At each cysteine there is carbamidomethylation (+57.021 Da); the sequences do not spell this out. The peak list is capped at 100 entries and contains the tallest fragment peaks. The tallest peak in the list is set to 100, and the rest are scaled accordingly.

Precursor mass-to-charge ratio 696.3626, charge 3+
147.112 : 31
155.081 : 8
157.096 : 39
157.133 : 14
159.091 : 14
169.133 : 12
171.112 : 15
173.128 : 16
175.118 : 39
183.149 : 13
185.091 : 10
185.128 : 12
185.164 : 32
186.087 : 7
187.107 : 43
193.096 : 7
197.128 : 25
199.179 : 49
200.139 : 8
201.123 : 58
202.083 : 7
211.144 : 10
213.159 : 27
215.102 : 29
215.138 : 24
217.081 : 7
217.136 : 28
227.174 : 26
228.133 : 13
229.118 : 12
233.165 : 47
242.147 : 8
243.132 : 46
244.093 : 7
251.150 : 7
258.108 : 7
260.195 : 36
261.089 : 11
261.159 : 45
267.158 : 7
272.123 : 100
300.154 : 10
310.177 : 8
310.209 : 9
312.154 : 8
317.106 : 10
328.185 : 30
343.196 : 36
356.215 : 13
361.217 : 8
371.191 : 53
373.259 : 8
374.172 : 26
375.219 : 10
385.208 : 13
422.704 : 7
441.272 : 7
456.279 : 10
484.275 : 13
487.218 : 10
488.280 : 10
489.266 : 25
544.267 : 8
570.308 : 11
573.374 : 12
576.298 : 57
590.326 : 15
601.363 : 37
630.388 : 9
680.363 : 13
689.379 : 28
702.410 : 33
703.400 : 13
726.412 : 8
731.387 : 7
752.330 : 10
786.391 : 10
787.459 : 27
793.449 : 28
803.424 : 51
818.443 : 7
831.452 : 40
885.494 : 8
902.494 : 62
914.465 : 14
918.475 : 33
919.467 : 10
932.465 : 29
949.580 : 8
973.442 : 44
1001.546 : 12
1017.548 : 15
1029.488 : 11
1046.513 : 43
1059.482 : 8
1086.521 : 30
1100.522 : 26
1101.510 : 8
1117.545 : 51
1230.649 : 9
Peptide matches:
1. GVDVIIEMLANENLSNDLK (very strong, 99%)
Modifications: none
Error: +2.1 ppm
Matched intensity: 36%
Bonds covered: 14 of 18
From protein: Quinone oxidoreductase (Cryz, P47199)
Species: Mus musculus
Order not fixed by the main ion series: G1-V2, I6-L9
Assignments:
147.112,y1
157.096,b2
260.195,y2
272.123,b3
317.106,internal SND
328.185,internal DVI
343.196,a4
356.215,internal IIE
371.191,b4
374.172,internal IEM
375.219,y3
441.272,internal DVII
456.279,a5
484.275,b5
489.266,y4
576.298,y5
689.379,y6
786.391,y7-NH3
803.424,y7
914.465,y8-H2O
932.465,y8
1029.488,y9-NH3
1046.513,y9
1100.522,y10-NH3
1117.545,y10

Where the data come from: Source species: Mus musculus. Conditions of this sample: material: whole brain; genotype: microglia-specific Grb2 knockout (Cx3cr1-Cre Grb2 fl/fl); health: hydrocephalus. Cleaved with trypsin. Instrument: Q Exactive Plus (fragmentation by HCD).